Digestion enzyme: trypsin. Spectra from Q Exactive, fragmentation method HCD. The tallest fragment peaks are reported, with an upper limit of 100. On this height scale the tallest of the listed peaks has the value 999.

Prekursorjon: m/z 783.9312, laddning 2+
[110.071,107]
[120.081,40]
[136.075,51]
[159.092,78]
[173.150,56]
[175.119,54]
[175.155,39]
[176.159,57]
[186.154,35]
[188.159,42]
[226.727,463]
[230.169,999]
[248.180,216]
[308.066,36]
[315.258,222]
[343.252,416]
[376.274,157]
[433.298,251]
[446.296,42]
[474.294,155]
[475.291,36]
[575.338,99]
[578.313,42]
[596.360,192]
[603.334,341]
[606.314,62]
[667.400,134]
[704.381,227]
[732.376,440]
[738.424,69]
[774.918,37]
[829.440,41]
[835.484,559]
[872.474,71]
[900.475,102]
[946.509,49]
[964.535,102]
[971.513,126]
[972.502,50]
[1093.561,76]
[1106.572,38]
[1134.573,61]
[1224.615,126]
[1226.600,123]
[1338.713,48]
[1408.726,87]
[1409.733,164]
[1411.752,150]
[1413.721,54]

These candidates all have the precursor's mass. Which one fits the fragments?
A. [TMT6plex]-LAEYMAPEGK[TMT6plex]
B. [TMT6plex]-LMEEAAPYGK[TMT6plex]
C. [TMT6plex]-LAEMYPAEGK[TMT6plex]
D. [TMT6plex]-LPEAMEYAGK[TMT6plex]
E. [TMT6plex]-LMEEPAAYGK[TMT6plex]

Candidate E: [TMT6plex]-LMEEPAAYGK[TMT6plex]. Ion matches (b and y): 5 for A, 13 for B, 5 for C, 7 for D and 17 for E.

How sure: 99%
Fragment ions: {"intact tag": 230.169, "y6": 835.484, "b4": 732.376, "b1": 343.252, "b3": 603.334, "y2": 433.298, "a4": 704.381, "a1": 315.258, "y3": 596.360, "y1": 376.274, "b2": 474.294, "y4": 667.400, "y9": 1224.615, "b7": 971.513, "b6": 900.475, "y7": 964.535, "a3": 575.338, "y8": 1093.561, "a6": 872.474, "y5": 738.424, "b8": 1134.573, "immonium Y": 136.075, "b7 isotope": 972.502, "y7-H2O": 946.509, "a2": 446.296, "b5": 829.440, "a8": 1106.572, "p-H2O++": 774.918, "b2 isotope": 475.291}